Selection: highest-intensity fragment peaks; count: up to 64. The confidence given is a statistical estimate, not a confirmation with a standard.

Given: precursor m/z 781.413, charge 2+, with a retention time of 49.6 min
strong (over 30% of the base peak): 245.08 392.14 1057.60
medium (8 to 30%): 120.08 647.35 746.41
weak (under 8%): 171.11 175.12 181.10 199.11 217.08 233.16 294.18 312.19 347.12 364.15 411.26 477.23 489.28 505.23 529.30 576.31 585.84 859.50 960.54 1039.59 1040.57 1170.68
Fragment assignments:
120.08  immonium F
171.11  int(VA)
175.12  y1
181.10  int(PT-H2O)
199.11  int(PT)
217.08  a2
245.08  b2
294.18  int(IPT-H2O)
312.19  int(IPT)
364.15  a3
392.14  b3
411.26  int(PTIV)
477.23  a4
489.28  y4
505.23  b4
529.30  y10(2+)
576.31  y5
585.84  y11(2+)
647.35  y6
746.41  y7
859.50  y8
960.54  y9
1039.59  y10-H2O
1040.57  y10-NH3
1057.60  y10
1170.68  y11
Proposed sequence: DEFIPTIVASSNLR
Probability: 99%
Other contenders: none
Modifications: none
Chemical formula: C69H112N18O23
Monoisotopic mass: 1560.8148 Da
Share of listed intensity explained: 98%
Stretches of unproven order: D1-E2, S11-L13

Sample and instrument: Sample conditions: run type: standard. Note that fragmentation was by HCD. Material: synthetic peptides.